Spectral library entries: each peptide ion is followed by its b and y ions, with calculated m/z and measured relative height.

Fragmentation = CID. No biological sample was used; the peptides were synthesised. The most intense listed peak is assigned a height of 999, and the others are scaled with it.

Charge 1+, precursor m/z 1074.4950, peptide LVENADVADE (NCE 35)
-----
• (456.245 30) = b4
• (527.282 70) = b5
• (548.220 10) = y5
• (619.257 20) = y6
• (642.309 160) = b6
• (733.300 50) = y7
• (741.378 579) = b7
• (812.415 340) = b8
• (862.342 100) = y8
• (927.442 999) = b9
-----

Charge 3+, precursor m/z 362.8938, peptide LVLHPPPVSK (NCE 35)
-----
• (147.113 40) = y1
• (213.160 130) = b2
• (234.145 90) = y2
• (312.689 130) = y6++
• (381.219 40) = y7++
• (437.761 999) = y8++
• (463.303 30) = b4
• (487.295 260) = y9++
• (560.355 30) = b5
• (624.372 220) = y6
-----

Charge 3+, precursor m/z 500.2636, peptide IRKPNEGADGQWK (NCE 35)
-----
• (147.113 70) = y1
• (167.100 20) = y2++
• (248.174 10) = b4++
• (259.640 10) = y4++
• (270.192 300) = b2
• (305.195 120) = b5++
• (317.153 30) = y5++
• (333.192 410) = y2
• (352.672 280) = y6++
• (369.716 290) = b6++
• (381.182 180) = y7++
• (398.287 390) = b3
• (433.746 230) = b8++
• (445.704 120) = y8++
• (461.251 80) = y3
• (491.259 609) = b9++
• (495.340 20) = b4
• (518.272 999) = y4
• (519.770 90) = b10++
• (551.252 150) = y10++
• (583.799 549) = b11++
• (609.383 220) = b5
• (615.299 310) = y11++
• (633.299 769) = y5
• (676.839 589) = b12++
• (693.350 70) = y12++
• (704.336 370) = y6
• (738.426 110) = b6
• (761.358 859) = y7
• (795.447 40) = b7
• (866.484 60) = b8
• (890.400 110) = y8
• (981.511 50) = b9
• (1004.443 20) = y9
• (1038.533 20) = b10
• (1166.591 40) = b11
-----

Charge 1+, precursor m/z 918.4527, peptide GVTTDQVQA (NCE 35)
-----
• (445.241 30) = y4
• (474.219 30) = b5
• (560.267 30) = y5
• (602.278 100) = b6
• (661.315 50) = y6
• (701.346 999) = b7
• (762.363 190) = y7
• (829.405 599) = b8
• (861.431 20) = y8
-----

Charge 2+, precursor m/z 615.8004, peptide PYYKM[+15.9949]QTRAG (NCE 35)
-----
• (261.123 350) = b2
• (303.178 90) = y3
• (404.225 210) = y4
• (414.191 20) = b6++
• (424.187 310) = b3
• (464.715 30) = b7++
• (485.742 719) = y8++
• (532.284 320) = y5
• (542.766 839) = b8++
• (552.282 320) = b4
• (567.274 999) = y9++
• (578.284 150) = b9++
• (679.319 739) = y6
• (699.317 50) = b5
• (807.414 420) = y7
• (827.376 60) = b6
• (928.423 70) = b7
• (970.477 669) = y8
• (1133.541 40) = y9
-----

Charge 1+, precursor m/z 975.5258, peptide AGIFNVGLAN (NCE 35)
-----
• (473.272 99) = y5
• (503.261 22) = b5
• (587.315 77) = y6
• (602.330 318) = b6
• (659.351 66) = b7
• (734.383 110) = y7
• (772.435 439) = b8
• (843.472 999) = b9
• (847.467 44) = y8
• (904.489 77) = y9
-----

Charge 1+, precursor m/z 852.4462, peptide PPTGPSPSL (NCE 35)
-----
• (296.160 50) = b3
• (316.187 529) = y3
• (353.182 120) = b4
• (403.219 50) = y4
• (450.235 30) = b5
• (500.271 180) = y5
• (537.267 569) = b6
• (557.293 290) = y6
• (634.320 50) = b7
• (658.341 230) = y7
• (721.352 200) = b8
• (755.393 999) = y8
-----

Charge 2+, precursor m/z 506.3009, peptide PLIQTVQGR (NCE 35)
-----
• (175.119 20) = y1
• (211.144 490) = b2
• (232.140 100) = y2
• (324.228 210) = b3
• (360.199 190) = y3
• (401.233 70) = y7++
• (452.287 170) = b4
• (457.775 20) = y8++
• (459.267 230) = y4
• (553.334 70) = b5
• (560.315 529) = y5
• (652.403 50) = b6
• (688.374 869) = y6
• (780.461 60) = b7
• (801.458 999) = y7
• (914.542 100) = y8
-----